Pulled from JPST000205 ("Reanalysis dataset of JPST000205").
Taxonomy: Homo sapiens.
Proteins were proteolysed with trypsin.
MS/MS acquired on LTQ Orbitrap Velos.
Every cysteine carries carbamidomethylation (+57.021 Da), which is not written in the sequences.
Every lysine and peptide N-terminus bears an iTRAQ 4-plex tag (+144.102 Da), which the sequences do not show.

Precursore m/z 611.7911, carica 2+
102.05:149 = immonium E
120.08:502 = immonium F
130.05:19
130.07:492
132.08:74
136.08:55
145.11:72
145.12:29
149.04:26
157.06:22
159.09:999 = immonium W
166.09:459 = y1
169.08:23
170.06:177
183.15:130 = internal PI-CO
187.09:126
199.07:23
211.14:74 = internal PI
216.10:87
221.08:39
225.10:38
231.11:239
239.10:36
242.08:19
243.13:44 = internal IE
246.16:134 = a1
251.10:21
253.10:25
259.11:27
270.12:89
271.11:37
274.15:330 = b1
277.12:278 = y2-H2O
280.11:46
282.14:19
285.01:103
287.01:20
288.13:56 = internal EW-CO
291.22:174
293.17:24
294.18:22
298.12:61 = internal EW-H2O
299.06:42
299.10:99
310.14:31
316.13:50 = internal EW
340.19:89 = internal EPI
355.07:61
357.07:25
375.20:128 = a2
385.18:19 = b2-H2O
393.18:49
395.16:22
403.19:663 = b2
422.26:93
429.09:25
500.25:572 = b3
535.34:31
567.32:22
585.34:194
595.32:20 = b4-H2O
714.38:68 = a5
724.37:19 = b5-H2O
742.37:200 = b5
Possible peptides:
1. EEPIEWEF, good
PTMs: only the fixed ones; Formula: C55[13C]3H79N10[15N]O18; Intensity explained: 64%; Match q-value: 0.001; Observed mass: 1221.568 Da